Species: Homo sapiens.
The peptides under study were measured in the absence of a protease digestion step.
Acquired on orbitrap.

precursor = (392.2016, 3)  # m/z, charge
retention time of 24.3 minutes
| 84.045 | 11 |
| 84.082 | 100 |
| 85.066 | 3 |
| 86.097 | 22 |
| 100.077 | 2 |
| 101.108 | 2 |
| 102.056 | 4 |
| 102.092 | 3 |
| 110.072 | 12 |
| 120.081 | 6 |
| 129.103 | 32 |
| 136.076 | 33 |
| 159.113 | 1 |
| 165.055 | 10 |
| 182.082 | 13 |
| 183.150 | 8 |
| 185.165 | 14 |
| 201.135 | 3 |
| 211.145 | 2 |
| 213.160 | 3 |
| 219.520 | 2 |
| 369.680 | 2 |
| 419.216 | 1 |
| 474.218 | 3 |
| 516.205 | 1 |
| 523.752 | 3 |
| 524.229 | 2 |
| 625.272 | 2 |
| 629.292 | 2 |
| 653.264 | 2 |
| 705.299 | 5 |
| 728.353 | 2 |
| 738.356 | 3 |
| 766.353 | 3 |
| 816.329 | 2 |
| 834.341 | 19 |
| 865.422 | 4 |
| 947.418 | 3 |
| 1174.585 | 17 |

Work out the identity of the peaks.
182.082,y1
705.299,y5
834.341,y6
474.218,y7++
523.752,y8++
816.329,y6-H2O
211.145,b2-NH3
101.108,a1
1174.585,parent
516.205,int. EDRD
84.045,imm E-H2O
84.082,imm K-NH3
86.097,imm L/I
102.056,imm E
110.072,imm H
136.076,imm Y

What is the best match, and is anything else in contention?
KVIEDRDHY
Confidence: confident

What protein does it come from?
Myoferlin (MYOF, Q9NZM1), residues 1585 to 1593.

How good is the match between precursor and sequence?
The m/z calculates to 392.1999, so the error is +4.4 ppm.

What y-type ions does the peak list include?
y1, y5, y6, y7 and y8.